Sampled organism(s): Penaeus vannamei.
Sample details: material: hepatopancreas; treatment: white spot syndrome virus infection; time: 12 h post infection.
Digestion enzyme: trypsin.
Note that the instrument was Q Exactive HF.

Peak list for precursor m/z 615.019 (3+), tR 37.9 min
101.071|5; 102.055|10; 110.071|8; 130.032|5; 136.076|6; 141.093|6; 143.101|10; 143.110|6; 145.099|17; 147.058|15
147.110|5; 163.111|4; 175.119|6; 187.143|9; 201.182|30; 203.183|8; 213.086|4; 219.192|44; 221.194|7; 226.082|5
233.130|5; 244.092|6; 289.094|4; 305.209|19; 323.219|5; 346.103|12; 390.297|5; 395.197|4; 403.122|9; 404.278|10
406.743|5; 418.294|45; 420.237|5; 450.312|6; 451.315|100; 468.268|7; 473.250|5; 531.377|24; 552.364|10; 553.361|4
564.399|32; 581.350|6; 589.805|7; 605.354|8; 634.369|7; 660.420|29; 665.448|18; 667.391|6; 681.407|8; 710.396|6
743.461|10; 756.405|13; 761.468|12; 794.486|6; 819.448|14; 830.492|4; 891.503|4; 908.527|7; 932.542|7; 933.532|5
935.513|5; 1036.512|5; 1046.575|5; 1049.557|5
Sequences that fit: {"[iTRAQ8plex]-ILETC[Propionamide]NETIK[iTRAQ8plex]": 0.90}
Modified residues: an iTRAQ 8-plex tag on the N-terminus, propionamide on C5 and an iTRAQ 8-plex tag on K10
Molecular formula: C66[13C]14H139N19[15N]2O25S
Monoisotopic mass: 1842.0382 Da
Explained intensity: 47%
Precursor neutral mass: 1842.035 Da
Stretches of unproven order: none
Assignments: y1 = 451.315 | y2 = 564.399 | y3 = 665.448 | y4 = 794.486 | y5 = 908.527 | b1 = 418.294 | b2 = 531.377 | b3 = 660.420 | b4 = 761.468 | b5 = 935.513 | b6 = 1049.557 | y5-NH3 = 891.503 | b4-H2O = 743.461 | a1 = 390.297 | internal NE-H2O = 226.082 | internal NE = 244.092 | internal C[Propionamide]N = 289.094 | immonium E = 102.055 | tag ion = 305.209